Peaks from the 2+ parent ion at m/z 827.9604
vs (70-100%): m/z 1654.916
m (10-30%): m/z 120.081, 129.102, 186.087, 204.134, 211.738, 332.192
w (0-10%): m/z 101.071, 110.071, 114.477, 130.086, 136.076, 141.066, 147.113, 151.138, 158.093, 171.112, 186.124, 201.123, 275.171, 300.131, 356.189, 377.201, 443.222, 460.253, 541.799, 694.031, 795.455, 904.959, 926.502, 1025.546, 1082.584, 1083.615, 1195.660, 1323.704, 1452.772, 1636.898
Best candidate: RPPTVIMMVGLQGAGK
Chance of being right: 0.99
Competing matches: none
Chemical formula: C72H127N21O19S2
Explained intensity: 73%
Backbone bonds with an ion: 9 of 15
Species: Bacillus subtilis
Neutral mass: 1653.906 Da
Fragment ions:
mz,ion
1654.916,p
204.134,y2
129.102,y1-H2O
332.192,y4
186.087,int(GAG)
147.113,y1
275.171,y3
460.253,y5
1195.660,b11
1082.584,b10
186.124,y2-H2O
101.071,immonium Q
443.222,y5-NH3
1025.546,b9
541.799,b10(2+)
926.502,b8
130.086,y1-NH3
795.455,b7

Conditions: Source organism: Bacillus subtilis subsp. subtilis str. 168. The sample: strain: 168. Proteolysis was carried out with trypsin. Instrument used: Q Exactive.